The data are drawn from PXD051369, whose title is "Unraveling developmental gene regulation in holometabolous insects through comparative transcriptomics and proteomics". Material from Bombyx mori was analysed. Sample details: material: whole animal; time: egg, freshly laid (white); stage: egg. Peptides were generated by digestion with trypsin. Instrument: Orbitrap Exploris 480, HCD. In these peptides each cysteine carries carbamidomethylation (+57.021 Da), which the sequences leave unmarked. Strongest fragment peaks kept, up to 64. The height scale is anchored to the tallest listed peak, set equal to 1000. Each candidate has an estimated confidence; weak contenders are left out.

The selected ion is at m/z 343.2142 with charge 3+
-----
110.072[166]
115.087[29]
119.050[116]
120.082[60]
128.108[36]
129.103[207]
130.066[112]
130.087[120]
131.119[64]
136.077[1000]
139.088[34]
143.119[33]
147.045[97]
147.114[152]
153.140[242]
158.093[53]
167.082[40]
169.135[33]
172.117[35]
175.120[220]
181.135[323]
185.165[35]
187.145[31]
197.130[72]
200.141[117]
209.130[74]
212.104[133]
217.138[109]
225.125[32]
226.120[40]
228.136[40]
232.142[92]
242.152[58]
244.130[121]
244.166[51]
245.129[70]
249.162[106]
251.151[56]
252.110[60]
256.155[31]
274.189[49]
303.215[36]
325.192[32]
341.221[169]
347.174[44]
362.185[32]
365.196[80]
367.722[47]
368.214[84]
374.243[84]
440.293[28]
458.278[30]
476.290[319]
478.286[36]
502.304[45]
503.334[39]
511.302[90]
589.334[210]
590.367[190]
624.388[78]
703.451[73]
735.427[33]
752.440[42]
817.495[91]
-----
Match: LPNISTVKR
Reliability: 90%
Formula: C45H82N14O13
Intensity explained: 11%
Bonds covered: 6 of 8
Protein's organism: Bombyx mori
Order not fixed by the main ion series: L1-P2, T6-V7
Marked peaks:
-----
110.072[166] ?
115.087[29] ?
119.050[116] ?
120.082[60] ?
128.108[36] ?
129.103[207] ?
130.066[112] ?
130.087[120] ?
131.119[64] ?
136.077[1000] ?
139.088[34] ?
143.119[33] ?
147.045[97] ?
147.114[152] ?
153.140[242] ?
158.093[53] y1-NH3
167.082[40] ?
169.135[33] ?
172.117[35] ?
175.120[220] y1
181.135[323] ?
185.165[35] ?
187.145[31] ?
197.130[72] ?
200.141[117] ?
209.130[74] ?
212.104[133] ?
217.138[109] ?
225.125[32] ?
226.120[40] ?
228.136[40] ?
232.142[92] ?
242.152[58] ?
244.130[121] ?
244.166[51] ?
245.129[70] ?
249.162[106] ?
251.151[56] ?
252.110[60] ?
256.155[31] ?
274.189[49] ?
303.215[36] y2
325.192[32] b3
341.221[169] ?
347.174[44] ?
362.185[32] ?
365.196[80] ?
367.722[47] ?
368.214[84] ?
374.243[84] ?
440.293[28] ?
458.278[30] ?
476.290[319] ?
478.286[36] ?
502.304[45] ?
503.334[39] y4
511.302[90] ?
589.334[210] ?
590.367[190] y5
624.388[78] ?
703.451[73] y6
735.427[33] ?
752.440[42] ?
817.495[91] y7
-----